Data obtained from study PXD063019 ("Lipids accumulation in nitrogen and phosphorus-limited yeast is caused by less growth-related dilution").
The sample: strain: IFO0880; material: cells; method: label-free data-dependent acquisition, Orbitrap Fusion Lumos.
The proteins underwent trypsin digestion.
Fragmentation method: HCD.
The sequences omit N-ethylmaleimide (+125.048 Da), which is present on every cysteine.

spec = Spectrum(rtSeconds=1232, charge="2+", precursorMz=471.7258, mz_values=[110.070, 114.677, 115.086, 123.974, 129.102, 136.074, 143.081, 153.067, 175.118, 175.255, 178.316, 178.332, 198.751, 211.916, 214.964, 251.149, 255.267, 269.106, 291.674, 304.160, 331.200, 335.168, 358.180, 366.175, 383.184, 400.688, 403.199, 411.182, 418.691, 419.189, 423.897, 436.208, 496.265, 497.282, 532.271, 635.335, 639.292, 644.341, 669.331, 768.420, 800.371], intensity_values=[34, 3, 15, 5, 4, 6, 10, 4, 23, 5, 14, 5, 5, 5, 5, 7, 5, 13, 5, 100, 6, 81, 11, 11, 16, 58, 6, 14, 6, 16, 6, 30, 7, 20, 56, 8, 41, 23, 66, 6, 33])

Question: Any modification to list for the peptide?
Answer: None.

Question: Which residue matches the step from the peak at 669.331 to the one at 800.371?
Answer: They sit 131.040 apart, and that matches methionine (M) (residue mass 131.040).

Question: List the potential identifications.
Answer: AAMHLDER, firm, 99%

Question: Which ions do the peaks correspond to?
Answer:
- imm(H), 110.070
- a2, 115.086
- b2, 143.081
- y1, 175.118
- int HL, 251.149
- int MH, 269.106
- y2, 304.160
- y5^2, 335.168
- int HLD, 366.175
- a4, 383.184
- y6^2, 400.688
- b4, 411.182
- y3, 419.189
- y7^2, 436.208
- y4, 532.271
- b6, 639.292
- y5, 669.331
- y6, 800.371

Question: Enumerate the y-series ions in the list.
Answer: y1, y2, y3, y4, y5, y6 and y7.

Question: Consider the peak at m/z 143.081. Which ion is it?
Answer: At m/z 143.081 the ion is b2, which denotes the first 2 residues (AA), charge 1+.